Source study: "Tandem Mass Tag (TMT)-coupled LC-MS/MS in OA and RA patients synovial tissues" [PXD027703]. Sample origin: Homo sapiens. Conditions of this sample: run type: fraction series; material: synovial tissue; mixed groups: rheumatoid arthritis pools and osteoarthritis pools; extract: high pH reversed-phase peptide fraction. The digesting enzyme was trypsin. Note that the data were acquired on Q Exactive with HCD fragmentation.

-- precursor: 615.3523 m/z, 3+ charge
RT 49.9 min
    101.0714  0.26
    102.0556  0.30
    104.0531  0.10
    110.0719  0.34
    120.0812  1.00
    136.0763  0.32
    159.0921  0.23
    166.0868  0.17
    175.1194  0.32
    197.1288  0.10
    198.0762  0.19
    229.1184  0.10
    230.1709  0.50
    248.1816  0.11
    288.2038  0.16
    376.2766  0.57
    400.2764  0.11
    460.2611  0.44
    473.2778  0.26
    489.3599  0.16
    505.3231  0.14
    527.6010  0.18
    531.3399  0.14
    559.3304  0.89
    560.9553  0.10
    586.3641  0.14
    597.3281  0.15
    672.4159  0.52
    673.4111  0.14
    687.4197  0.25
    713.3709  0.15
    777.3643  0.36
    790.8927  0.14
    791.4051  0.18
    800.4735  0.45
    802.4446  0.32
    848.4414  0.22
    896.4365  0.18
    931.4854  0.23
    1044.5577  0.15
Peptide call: [TMT6plex]-TEVIQLEDTLAQVR (99%)
Modifications: a TMT 6/10/11-plex tag on the N-terminus
Calculated mass: 1843.0254 Da
Mass error: +5.2 ppm
Intensity explained: 44%
Bonds covered: 9 of 13
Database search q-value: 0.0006
Measured neutral mass: 1843.035 Da
Stretches of unproven order: T1-E2, L10-V13
Ions assigned:
- 175.12: y1 +R
- 586.36: y5
- 687.42: y6 +T
- 802.44: y7 +D
- 931.49: y8 +E
- 460.26: b2 +[TMT6plex]-TE
- 559.33: b3 +V
- 672.42: b4 +I
- 800.47: b5 +Q
- 531.34: a3
- 101.07: imm. Q
- 102.06: imm. E
- 230.17: cleaved tag